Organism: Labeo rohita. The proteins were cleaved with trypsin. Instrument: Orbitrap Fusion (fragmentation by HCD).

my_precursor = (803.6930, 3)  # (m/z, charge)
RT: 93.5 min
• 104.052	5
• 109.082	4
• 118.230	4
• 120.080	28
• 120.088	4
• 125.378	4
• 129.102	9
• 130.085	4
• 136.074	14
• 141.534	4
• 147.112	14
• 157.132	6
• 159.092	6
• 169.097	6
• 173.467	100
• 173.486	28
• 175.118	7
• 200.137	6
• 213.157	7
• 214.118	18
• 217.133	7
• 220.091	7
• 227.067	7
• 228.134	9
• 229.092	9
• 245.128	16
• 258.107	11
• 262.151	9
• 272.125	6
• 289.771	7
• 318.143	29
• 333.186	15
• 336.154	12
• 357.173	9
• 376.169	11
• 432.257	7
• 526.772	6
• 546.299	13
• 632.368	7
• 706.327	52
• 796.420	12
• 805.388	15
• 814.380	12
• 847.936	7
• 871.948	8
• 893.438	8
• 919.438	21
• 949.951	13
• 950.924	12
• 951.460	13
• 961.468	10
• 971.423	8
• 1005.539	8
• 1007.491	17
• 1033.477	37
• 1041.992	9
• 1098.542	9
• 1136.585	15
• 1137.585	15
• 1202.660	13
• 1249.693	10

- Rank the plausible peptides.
  FSTMPFMFC[+57.0215]NINNVC[+57.0215]NVASR [99%]

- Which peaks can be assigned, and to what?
  imm(M) (104.052); imm(F) (120.080); y1 (175.118); y2 (262.151); b3-H2O (318.143); y3 (333.186); b3 (336.154); int MPF (376.169); y4 (432.257); y5 (546.299); y6 (706.327); y7 (805.388); y8 (919.438); b8-H2O (971.423); y9 (1033.477)

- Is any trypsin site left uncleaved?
  None present.

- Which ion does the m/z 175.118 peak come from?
  m/z: 175.118 | Ion: y1 | Description: the last residue (R), charge 1+